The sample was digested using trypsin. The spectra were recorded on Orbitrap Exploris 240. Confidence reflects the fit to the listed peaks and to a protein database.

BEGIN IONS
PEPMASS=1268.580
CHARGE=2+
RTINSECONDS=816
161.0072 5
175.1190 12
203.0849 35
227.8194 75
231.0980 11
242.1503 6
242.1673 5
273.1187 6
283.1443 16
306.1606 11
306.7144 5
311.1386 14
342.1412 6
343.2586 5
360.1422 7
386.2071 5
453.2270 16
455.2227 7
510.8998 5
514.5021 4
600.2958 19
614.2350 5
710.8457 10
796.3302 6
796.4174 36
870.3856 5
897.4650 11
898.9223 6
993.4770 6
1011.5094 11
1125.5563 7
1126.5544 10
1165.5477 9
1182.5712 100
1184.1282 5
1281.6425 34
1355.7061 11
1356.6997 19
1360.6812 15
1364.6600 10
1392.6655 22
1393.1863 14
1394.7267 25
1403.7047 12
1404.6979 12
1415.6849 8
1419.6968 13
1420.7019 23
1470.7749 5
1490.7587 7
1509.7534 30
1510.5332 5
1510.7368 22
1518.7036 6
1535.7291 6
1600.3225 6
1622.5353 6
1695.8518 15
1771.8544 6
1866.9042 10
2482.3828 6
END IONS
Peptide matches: {"FYTEEGNWDLVGNNTPVFFMR": "very strong"}
PTMs: none; Molecular formula: C117H162N28O34S; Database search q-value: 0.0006
Ions assigned:
y10+ 1182.5712
y6+ 796.4174
y11+ 1281.6425
y13+ 1509.7534
y12+ 1394.7267
y4+ 600.2958
a2+ 283.1443
y3+ 453.2270
y14+ 1695.8518
b2+ 311.1386
y1+ 175.1190
y2+ 306.1606
y7+ 897.4650
y8+ 1011.5094
int(TE) 231.0980
y16+ 1866.9042
y9+ 13C 1126.5544
y10-NH3+ 1165.5477
y9+ 1125.5563
int(TEE) 360.1422